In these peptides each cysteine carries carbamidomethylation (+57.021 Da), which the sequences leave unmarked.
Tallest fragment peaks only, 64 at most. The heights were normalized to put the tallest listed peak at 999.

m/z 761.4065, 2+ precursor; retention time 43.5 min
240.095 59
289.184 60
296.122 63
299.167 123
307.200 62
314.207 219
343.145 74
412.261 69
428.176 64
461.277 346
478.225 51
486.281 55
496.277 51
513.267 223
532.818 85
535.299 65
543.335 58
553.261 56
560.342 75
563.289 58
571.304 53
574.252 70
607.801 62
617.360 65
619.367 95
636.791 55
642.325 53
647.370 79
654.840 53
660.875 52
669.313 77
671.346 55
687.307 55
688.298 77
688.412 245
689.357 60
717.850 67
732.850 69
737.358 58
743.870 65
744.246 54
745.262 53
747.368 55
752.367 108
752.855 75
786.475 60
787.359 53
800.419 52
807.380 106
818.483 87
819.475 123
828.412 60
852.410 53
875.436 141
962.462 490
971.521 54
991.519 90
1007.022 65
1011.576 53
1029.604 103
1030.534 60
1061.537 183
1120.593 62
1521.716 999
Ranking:
  TIVFVSWTDAGLGR, 0.90
PTMs: none
Formula: C70H108N18O20
Theoretical neutral mass: 1520.7987 Da
Precursor error: -0.2 ppm
Matched intensity: 25%
Bond coverage: 5 of 13
Species: Caulobacter vibrioides
Order not shown by the fragments: T1-V3, T8-R14
Marked peaks: 314.207 b3 | 461.277 b4 | 560.342 b5 | 647.370 b6 | 671.346 y7-H2O | 689.357 y7 | 875.436 y8 | 962.462 y9 | 1061.537 y10

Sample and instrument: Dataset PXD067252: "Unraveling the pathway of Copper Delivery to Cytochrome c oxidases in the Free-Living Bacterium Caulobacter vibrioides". Taxon: Caulobacter vibrioides NA1000. Sample conditions: strain: NA1000; material: whole cells. The sample was digested using trypsin. Instrument of acquisition: timsTOF Pro.